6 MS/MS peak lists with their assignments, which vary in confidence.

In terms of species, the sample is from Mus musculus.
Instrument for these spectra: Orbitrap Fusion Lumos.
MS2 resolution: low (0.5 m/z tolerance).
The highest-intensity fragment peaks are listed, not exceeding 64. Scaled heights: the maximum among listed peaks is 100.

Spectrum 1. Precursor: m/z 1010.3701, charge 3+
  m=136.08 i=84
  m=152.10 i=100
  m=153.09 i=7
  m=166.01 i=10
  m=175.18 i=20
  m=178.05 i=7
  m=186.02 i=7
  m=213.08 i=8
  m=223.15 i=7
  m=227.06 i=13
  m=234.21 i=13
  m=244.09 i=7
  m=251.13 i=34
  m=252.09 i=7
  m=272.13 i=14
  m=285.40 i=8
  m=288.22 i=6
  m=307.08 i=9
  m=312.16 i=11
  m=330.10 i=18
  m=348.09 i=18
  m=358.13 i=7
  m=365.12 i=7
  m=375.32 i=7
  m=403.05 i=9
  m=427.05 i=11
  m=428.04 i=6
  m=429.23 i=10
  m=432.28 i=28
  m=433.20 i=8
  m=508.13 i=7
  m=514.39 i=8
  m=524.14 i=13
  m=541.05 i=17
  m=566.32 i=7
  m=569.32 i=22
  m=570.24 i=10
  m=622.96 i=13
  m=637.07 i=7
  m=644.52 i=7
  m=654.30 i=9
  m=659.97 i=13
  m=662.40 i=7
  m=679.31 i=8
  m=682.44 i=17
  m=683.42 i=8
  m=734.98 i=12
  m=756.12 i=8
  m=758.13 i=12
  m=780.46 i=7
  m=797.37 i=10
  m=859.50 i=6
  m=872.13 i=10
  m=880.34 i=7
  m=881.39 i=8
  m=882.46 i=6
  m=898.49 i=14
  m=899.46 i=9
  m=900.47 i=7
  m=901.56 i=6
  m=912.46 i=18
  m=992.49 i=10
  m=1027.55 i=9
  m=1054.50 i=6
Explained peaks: [(175.18, "y1+"), (223.15, "a2+"), (251.13, "b2+"), (288.22, "y2+"), (348.09, "b3-NH3+"), (358.13, "y3-NH3+"), (365.12, "b3+"), (375.32, "y3+"), (432.28, "y4+"), (433.20, "y4+ M+1"), (514.39, "y9++"), (569.32, "y5+"), (570.24, "y5+ M+1"), (679.31, "b6+"), (682.44, "y6+"), (683.42, "y6+ M+1"), (797.37, "y7+"), (898.49, "y8+"), (899.46, "y8+ M+1"), (1027.55, "y9+"), (1054.50, "b9+")]
Assignment: LHNENAEMDS[Phospho]DS[Phospho]SS[Phospho]SGTETDLHGSLR 5% or LHNENAEMDSDS[Phospho]S[Phospho]S[Phospho]SGTETDLHGSLR 5% or LHNENAEMDS[Phospho]DSS[Phospho]S[Phospho]SGTETDLHGSLR 5% or LHNENAEMDS[Phospho]DS[Phospho]S[Phospho]SSGTETDLHGSLR 5%

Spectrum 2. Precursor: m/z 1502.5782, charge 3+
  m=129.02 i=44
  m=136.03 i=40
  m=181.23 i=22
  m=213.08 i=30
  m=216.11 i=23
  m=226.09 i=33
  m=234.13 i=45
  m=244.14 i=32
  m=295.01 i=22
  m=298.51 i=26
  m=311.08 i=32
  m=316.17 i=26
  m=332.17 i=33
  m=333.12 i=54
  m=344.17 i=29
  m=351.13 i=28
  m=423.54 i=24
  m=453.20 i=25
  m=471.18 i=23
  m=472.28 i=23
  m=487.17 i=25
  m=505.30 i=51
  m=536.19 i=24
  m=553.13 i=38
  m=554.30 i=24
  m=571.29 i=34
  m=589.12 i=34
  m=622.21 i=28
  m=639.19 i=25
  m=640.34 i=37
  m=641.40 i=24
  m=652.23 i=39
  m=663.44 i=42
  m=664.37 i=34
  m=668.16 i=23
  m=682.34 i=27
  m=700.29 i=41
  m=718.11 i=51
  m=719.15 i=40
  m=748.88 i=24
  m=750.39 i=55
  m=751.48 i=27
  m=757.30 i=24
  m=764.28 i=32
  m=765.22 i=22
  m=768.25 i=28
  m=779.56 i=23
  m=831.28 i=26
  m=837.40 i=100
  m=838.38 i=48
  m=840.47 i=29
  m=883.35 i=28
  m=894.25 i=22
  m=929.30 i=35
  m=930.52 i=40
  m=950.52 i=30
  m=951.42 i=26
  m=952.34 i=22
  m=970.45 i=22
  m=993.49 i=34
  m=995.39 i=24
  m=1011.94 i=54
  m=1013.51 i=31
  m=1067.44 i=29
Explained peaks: none made
Assignment: unknown

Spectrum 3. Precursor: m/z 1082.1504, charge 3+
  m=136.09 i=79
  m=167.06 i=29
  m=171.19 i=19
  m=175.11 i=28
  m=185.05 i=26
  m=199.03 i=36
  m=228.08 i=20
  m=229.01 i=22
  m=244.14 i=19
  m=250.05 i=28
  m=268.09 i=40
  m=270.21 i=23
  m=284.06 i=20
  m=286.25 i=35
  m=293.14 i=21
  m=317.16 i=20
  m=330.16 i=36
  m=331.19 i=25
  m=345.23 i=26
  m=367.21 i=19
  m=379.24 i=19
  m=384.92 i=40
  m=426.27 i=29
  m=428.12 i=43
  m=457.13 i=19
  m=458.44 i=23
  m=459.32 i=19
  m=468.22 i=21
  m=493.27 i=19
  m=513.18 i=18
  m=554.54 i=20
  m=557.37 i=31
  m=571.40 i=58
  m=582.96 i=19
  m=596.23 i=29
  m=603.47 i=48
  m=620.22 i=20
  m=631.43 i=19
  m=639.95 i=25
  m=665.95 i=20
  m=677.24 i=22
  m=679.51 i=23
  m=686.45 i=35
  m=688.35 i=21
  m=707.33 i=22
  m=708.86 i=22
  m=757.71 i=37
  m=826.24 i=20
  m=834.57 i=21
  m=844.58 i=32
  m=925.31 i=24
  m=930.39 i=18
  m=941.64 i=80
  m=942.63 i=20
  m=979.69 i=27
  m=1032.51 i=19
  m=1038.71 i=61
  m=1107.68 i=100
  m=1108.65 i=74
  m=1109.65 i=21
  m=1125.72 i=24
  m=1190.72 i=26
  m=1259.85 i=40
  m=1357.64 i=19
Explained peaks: none made
Assignment: unknown

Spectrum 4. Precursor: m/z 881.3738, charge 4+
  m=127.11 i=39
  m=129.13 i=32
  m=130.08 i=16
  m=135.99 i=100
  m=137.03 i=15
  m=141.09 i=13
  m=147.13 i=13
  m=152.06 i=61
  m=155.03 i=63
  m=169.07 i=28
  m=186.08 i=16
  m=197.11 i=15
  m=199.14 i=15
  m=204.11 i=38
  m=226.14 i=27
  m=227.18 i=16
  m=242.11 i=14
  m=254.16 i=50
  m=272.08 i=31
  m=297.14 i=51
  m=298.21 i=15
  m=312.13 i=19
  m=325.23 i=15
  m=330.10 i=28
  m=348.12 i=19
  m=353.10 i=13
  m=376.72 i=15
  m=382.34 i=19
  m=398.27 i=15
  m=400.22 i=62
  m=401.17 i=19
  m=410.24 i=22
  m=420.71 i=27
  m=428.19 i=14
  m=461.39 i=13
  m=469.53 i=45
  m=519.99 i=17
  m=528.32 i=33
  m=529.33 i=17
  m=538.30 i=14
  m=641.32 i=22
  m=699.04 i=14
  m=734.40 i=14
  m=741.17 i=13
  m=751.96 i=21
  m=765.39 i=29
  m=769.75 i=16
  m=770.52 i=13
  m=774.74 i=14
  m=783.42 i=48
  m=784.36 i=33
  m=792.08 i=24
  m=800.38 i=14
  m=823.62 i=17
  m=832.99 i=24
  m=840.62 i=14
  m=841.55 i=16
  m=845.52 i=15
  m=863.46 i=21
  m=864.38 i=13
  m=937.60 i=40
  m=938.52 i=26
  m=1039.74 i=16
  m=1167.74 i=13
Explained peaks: none made
Assignment: unassigned

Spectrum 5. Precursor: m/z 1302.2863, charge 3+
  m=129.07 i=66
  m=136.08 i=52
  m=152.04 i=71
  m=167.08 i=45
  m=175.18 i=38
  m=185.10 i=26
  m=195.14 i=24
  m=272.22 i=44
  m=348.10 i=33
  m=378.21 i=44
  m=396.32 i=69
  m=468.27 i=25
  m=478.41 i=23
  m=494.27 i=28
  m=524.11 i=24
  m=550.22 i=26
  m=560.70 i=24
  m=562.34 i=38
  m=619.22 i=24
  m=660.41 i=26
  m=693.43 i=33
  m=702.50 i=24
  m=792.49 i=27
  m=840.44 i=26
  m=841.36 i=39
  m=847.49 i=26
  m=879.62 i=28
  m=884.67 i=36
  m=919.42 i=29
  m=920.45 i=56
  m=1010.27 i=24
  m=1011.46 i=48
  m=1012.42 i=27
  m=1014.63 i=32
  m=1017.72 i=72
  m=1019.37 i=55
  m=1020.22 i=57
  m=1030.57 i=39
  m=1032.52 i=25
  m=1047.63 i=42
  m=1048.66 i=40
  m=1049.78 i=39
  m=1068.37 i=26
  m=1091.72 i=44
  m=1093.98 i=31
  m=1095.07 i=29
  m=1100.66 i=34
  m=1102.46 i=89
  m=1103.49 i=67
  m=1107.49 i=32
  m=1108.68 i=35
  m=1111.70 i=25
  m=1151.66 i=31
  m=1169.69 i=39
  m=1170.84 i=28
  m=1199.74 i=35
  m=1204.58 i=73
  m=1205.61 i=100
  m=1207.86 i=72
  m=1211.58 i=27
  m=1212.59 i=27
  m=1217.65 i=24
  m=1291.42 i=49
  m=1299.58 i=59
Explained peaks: none made
Assignment: no peptide assigned

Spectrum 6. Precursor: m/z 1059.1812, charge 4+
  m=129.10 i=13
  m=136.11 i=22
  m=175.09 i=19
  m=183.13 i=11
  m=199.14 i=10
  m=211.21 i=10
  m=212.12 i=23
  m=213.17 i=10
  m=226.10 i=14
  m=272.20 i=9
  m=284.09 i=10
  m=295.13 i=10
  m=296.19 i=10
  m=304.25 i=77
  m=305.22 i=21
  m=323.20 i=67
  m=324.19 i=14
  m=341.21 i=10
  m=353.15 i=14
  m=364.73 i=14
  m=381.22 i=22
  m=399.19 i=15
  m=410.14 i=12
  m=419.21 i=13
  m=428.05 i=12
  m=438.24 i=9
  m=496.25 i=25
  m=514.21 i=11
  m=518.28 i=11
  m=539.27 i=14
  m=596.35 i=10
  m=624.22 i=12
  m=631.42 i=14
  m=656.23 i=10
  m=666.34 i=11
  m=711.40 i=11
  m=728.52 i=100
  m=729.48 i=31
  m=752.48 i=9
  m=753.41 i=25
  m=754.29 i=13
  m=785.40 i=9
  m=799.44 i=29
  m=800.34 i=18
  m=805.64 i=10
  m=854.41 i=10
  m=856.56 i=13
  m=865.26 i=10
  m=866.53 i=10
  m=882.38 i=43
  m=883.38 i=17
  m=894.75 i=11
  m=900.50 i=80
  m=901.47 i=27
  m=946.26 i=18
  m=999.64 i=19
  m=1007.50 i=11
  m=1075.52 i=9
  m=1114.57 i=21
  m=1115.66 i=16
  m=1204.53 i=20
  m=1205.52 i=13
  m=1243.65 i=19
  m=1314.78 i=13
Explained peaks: none made
Assignment: unassigned